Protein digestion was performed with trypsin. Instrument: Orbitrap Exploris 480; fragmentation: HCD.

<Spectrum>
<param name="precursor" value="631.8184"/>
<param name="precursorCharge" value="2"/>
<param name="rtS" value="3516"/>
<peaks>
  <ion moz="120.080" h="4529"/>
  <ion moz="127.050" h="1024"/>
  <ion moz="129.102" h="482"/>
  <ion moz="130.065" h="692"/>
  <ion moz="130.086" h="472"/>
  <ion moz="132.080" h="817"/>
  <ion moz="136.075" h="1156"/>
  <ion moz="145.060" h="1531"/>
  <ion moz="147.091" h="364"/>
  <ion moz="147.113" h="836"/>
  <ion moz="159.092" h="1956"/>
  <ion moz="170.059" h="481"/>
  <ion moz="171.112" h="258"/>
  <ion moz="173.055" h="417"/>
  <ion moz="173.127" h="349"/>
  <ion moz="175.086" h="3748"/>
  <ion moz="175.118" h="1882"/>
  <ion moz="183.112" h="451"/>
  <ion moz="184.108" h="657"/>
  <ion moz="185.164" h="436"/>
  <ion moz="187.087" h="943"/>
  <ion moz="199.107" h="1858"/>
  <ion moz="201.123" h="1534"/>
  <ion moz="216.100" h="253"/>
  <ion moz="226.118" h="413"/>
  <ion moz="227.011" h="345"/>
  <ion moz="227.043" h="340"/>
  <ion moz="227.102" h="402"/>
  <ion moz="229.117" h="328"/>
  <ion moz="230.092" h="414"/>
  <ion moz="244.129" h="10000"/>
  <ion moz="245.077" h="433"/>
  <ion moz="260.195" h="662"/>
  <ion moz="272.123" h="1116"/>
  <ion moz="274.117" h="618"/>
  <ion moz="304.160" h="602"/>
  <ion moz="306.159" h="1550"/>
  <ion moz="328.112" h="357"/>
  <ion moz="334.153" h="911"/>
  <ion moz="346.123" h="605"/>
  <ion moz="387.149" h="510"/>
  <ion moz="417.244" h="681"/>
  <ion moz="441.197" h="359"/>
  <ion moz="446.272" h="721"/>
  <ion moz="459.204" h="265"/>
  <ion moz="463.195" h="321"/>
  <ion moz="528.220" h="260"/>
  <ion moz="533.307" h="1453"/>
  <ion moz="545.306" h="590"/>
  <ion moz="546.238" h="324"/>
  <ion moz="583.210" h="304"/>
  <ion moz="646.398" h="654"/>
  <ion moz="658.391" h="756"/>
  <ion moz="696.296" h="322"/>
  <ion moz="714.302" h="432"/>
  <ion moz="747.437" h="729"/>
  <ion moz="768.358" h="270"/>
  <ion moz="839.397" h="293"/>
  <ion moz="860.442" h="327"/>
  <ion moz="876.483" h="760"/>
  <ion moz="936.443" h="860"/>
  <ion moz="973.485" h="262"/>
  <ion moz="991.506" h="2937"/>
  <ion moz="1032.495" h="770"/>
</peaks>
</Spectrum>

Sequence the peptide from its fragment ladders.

The precursor ion at m/z 631.8184 carries charge 2+, so its neutral mass is 1261.622 Da.

Reading the y ions from the C-terminus, with water plus a proton (19.018) as the start:
y1 147.113: +128.095 = K
y2 260.195: +113.082 = L/I
y3 446.272: +186.077 = W
y4 533.307: +87.035 = S
y6 747.437: +214.130 = a gap, perhaps L/I + T
y7 876.483: +129.046 = E
y8 991.506: +115.023 = D
What is left from the last y ion to MH+: 271.12 = a gap, perhaps D + R

Starting from a proton (1.007), the b series reads from the N-terminus:
b1 173.055: +172.048 = D with the terminal +57.02
b2 272.123: +99.068 = V
b3 387.149: +115.026 = D

So far the sequence reads [Carbamidomethyl]-DVDE[gap 214.130]SWLK, with masses in place of the unread parts. Each L may be isoleucine.

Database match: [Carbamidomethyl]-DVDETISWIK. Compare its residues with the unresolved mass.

TI weighs 214.132, for the gap of 214.130.
The whole peptide comes to 1261.619 Da, against 1261.622 measured.

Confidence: good, 85%
Annotated peaks:
y1-18: 129.10
y1-17: 130.09
a1: 145.06
y1: 147.11
imm W: 159.09
b1: 173.06
internal IS-28: 173.13
internal IS-18: 183.11
internal IS: 201.12
a2: 244.13
internal DE: 245.08
y2: 260.20
b2: 272.12
internal SW: 274.12
internal DET-18: 328.11
internal DET: 346.12
b3: 387.15
y3: 446.27
internal DETI: 459.20
y4: 533.31
y6: 747.44
y7: 876.48
y8: 991.51